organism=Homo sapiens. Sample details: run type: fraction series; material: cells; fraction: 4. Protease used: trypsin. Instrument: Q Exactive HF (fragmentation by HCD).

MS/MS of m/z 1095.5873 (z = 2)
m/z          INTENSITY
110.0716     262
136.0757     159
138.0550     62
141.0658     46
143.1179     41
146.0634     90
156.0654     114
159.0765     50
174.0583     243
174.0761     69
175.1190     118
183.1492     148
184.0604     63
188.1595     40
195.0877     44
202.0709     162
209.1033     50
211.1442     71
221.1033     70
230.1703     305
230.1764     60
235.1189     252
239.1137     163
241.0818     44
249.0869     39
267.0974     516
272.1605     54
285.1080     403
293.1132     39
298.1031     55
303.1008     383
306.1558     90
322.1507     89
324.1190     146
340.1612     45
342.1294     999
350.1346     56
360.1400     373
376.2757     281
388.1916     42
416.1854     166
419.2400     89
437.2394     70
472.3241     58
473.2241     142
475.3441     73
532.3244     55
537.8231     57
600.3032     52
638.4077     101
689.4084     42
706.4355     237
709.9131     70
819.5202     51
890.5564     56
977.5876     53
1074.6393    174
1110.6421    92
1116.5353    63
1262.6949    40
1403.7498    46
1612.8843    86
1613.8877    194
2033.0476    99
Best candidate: (+42.01)-MELIQDTSRPPLEYVK(+229.16), probability 99%
Modifications: acetylation on the N-terminus and a TMT 6/10/11-plex tag on K16
Error: -0.2 ppm
Explained intensity: 27%
Backbone bonds with an ion: 9 of 15
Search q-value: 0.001
Explained peaks: 376.2757: y1 | 475.3441: y2 | 638.4077: y3 | 977.5876: y6 | 1074.6393: y7 | 709.9131: y10 2+ | 174.0583: b1 | 303.1008: b2 | 416.1854: b3 | 1116.5353: b9 | 146.0634: a1 | 388.1916: a3 | 437.2394: int PPLE | 600.3032: int PPLEY | 136.0757: Y immonium | 230.1703: tag ion